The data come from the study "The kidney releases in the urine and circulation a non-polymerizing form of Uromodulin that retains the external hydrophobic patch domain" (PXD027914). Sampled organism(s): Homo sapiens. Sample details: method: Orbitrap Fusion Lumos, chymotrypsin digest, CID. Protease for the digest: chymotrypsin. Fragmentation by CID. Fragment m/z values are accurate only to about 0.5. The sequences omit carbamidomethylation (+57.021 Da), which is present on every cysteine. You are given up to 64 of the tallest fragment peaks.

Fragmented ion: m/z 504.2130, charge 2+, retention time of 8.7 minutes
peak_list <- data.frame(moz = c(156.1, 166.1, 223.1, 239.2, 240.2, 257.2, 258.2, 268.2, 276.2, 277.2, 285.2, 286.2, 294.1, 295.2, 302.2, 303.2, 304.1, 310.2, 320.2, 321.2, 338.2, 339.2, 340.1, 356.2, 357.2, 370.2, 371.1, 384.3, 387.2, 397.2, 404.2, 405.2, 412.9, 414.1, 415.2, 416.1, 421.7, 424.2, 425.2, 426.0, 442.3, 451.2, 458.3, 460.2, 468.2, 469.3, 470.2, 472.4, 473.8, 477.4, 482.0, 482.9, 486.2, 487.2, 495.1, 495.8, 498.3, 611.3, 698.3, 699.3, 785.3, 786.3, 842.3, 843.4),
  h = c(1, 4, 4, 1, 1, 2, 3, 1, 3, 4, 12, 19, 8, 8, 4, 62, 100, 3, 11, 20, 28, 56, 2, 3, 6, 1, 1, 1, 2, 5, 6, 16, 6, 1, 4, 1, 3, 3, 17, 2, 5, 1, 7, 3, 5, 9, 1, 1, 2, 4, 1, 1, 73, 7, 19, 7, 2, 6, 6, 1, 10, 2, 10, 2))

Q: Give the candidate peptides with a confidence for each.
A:
1. HGSGSGQSSGF [0.99]

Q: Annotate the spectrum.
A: 166.1 (y_1), 223.1 (y_2), 310.2 (y_3), 397.2 (y_4), 339.2 (b_4), 611.3 (b_7), 698.3 (b_8), 785.3 (b_9), 842.3 (b_10), 321.2 (b_4-H2O), 495.1 (p-H2O^2), 699.3 (b_8+i), 786.3 (b_9+i), 843.4 (b_10+i)

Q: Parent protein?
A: Hornerin (HRNR, Q86YZ3), residues 221 to 231; number of other genes with the same peptide: 1.

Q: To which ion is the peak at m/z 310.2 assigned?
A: Ion: y_3. m/z: 310.2. Corresponds to the last 3 residues (SGF), charge 1+.

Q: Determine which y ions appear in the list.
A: y1, y2, y3 and y4.